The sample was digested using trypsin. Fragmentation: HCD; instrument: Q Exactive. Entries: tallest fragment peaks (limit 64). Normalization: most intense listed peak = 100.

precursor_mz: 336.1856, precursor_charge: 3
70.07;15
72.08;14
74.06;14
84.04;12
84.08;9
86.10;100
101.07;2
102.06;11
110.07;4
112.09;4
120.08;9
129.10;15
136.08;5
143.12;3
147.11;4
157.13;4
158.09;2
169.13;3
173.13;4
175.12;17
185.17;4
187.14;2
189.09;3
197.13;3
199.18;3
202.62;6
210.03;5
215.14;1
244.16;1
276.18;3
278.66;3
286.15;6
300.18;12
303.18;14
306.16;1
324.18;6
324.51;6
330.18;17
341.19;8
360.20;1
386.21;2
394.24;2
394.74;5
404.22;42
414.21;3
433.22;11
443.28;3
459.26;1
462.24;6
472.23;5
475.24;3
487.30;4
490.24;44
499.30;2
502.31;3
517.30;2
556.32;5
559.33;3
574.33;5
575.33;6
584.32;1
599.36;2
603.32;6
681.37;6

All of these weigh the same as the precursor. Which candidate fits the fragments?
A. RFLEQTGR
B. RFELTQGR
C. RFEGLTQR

Final answer: C, RFEGLTQR.

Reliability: very high, 99%
What each peak is: 74.06 -> imm. T; 84.04 -> imm. E-H2O; 86.10 -> imm. L/I; 101.07 -> imm. Q; 102.06 -> imm. E; 112.09 -> imm. R-NH3; 120.08 -> imm. F; 158.09 -> y1-NH3; 175.12 -> y1; 187.14 -> int. LT-CO; 197.13 -> int. LT-H2O; 202.62 -> y3 2+; 215.14 -> int. LT; 276.18 -> a2; 278.66 -> y5-H2O 2+; 286.15 -> y2-NH3; 303.18 -> y2; 330.18 -> prec-H2O 3+; 386.21 -> y3-H2O; 404.22 -> y3; 433.22 -> b3; 462.24 -> a4; 472.23 -> b4-H2O; 490.24 -> b4; 499.30 -> y4-H2O; 517.30 -> y4; 556.32 -> y5-H2O; 574.33 -> y5; 575.33 -> a5; 603.32 -> b5